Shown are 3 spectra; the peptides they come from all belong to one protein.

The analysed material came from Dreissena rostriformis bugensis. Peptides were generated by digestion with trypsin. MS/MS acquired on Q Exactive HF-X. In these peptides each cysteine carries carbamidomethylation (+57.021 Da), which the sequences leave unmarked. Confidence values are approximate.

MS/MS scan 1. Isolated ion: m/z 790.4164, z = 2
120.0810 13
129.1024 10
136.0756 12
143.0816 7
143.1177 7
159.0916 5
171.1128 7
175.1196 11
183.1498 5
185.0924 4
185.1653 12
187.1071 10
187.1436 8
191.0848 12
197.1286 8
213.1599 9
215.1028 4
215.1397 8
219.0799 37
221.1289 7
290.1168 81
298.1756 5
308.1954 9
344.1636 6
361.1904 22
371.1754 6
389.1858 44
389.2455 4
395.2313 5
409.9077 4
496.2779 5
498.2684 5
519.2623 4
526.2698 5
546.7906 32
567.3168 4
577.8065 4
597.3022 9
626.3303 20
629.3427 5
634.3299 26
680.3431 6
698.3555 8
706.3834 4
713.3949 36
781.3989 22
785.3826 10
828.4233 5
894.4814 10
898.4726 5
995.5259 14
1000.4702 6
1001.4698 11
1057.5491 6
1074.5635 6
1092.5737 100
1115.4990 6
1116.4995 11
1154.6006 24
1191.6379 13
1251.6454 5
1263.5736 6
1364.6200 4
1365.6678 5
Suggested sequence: SMAVVPPISMATTFK
Posterior probability: 99%
Annotation:
120.0810 13 Imm-F
129.1024 10 y1-H2O
136.0756 12 ?
143.0816 7 ?
143.1177 7 int AV-CO
159.0916 5 ?
171.1128 7 int AV
175.1196 11 ?
183.1498 5 ?
185.0924 4 ?
185.1653 12 ?
187.1071 10 ?
187.1436 8 ?
191.0848 12 a2
197.1286 8 int VP
213.1599 9 ?
215.1028 4 ?
215.1397 8 ?
219.0799 37 b2
221.1289 7 ?
290.1168 81 b3
298.1756 5 int PIS
308.1954 9 int PPI
344.1636 6 ?
361.1904 22 a4
371.1754 6 b4-H2O
389.1858 44 b4
389.2455 4 ?
395.2313 5 y3
409.9077 4 ?
496.2779 5 y4
498.2684 5 y9 2+
519.2623 4 ?
526.2698 5 int PPISM
546.7906 32 y10 2+
567.3168 4 y5
577.8065 4 ?
597.3022 9 ?
626.3303 20 ?
629.3427 5 ?
634.3299 26 ?
680.3431 6 y6-H2O
698.3555 8 y6
706.3834 4 ?
713.3949 36 ?
781.3989 22 parent-H2O 2+
785.3826 10 y7
828.4233 5 ?
894.4814 10 ?
898.4726 5 y8
995.5259 14 y9
1000.4702 6 ?
1001.4698 11 ?
1057.5491 6 ?
1074.5635 6 y10-H2O
1092.5737 100 y10
1115.4990 6 ?
1116.4995 11 ?
1154.6006 24 ?
1191.6379 13 y11
1251.6454 5 ?
1263.5736 6 ?
1364.6200 4 ?
1365.6678 5 ?

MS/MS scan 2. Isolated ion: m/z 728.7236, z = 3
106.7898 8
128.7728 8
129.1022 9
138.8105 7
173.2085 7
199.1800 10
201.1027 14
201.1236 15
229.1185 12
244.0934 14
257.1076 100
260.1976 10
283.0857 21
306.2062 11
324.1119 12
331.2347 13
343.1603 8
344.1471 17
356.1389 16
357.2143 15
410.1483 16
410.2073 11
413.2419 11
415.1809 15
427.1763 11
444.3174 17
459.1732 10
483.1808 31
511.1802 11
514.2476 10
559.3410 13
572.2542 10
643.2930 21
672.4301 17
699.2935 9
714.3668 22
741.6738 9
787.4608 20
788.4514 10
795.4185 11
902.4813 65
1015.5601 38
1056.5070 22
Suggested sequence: LSVGIEDVQDLIDDLDIALK
Posterior probability: 99%
Annotation:
106.7898 8 ?
128.7728 8 ?
129.1022 9 y1-H2O
138.8105 7 ?
173.2085 7 ?
199.1800 10 ?
201.1027 14 ?
201.1236 15 b2
229.1185 12 ?
244.0934 14 ?
257.1076 100 ?
260.1976 10 y2
283.0857 21 ?
306.2062 11 ?
324.1119 12 ?
331.2347 13 y3
343.1603 8 int DVQ
344.1471 17 int EDV
356.1389 16 ?
357.2143 15 b4
410.1483 16 ?
410.2073 11 ?
413.2419 11 int LDIA
415.1809 15 int GIED
427.1763 11 ?
444.3174 17 y4
459.1732 10 int DDLD
483.1808 31 ?
511.1802 11 ?
514.2476 10 ?
559.3410 13 y5
572.2542 10 ?
643.2930 21 ?
672.4301 17 y6
699.2935 9 ?
714.3668 22 b7
741.6738 9 ?
787.4608 20 y7
788.4514 10 ?
795.4185 11 b8-H2O
902.4813 65 y8
1015.5601 38 y9
1056.5070 22 b10

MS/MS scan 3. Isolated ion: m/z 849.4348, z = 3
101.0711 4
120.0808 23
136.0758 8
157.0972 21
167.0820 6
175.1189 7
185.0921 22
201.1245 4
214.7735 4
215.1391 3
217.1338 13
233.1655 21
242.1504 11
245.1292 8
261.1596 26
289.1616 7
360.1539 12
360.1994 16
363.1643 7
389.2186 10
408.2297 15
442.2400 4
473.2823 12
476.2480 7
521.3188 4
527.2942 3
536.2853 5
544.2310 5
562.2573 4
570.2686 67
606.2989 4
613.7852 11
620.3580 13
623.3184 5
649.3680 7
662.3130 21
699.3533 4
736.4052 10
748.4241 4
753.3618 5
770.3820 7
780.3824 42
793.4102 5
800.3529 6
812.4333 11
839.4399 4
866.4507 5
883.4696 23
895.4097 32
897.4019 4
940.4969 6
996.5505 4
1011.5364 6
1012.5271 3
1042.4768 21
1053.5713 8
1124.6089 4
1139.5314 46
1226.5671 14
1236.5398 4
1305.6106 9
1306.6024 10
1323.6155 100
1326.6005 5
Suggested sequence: LFFLQYAIGAVPSPFDCFLANR
Posterior probability: 99%
Annotation:
101.0711 4 Imm-Q
120.0808 23 Imm-F
136.0758 8 Imm-Y
157.0972 21 int PS-CO
167.0820 6 int PS-H2O
175.1189 7 y1
185.0921 22 int PS
201.1245 4 ?
214.7735 4 ?
215.1391 3 ?
217.1338 13 int PF-CO
233.1655 21 a2
242.1504 11 int LQ
245.1292 8 int PF
261.1596 26 b2
289.1616 7 y2
360.1539 12 int PFD
360.1994 16 y3
363.1643 7 int QYA
389.2186 10 int FLQ
408.2297 15 b3
442.2400 4 ?
473.2823 12 y4
476.2480 7 int LQYA
521.3188 4 ?
527.2942 3 ?
536.2853 5 int FFLQ
544.2310 5 ?
562.2573 4 ?
570.2686 67 y9 2+
606.2989 4 ?
613.7852 11 y10 2+
620.3580 13 ?
623.3184 5 ?
649.3680 7 b5
662.3130 21 y11 2+
699.3533 4 ?
736.4052 10 ?
748.4241 4 ?
753.3618 5 ?
770.3820 7 ?
780.3824 42 y6
793.4102 5 ?
800.3529 6 ?
812.4333 11 b6
839.4399 4 ?
866.4507 5 b7-NH3
883.4696 23 b7
895.4097 32 y7
897.4019 4 ?
940.4969 6 ?
996.5505 4 b8
1011.5364 6 ?
1012.5271 3 ?
1042.4768 21 y8
1053.5713 8 b9
1124.6089 4 b10
1139.5314 46 y9
1226.5671 14 y10
1236.5398 4 ?
1305.6106 9 y11-H2O
1306.6024 10 ?
1323.6155 100 y11
1326.6005 5 ?

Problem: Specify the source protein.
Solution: cystathionine gamma-lyase (DPMN_174791, A0A9D4E7T7, Dreissena polymorpha).

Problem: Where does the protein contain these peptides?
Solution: SMAVVPPISMATTFK (26-40), LFFLQYAIGAVPSPFDCFLANR (230-251), LSVGIEDVQDLIDDLDIALK (370-389).

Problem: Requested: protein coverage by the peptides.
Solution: Of 395 residues, they cover 57 (14%).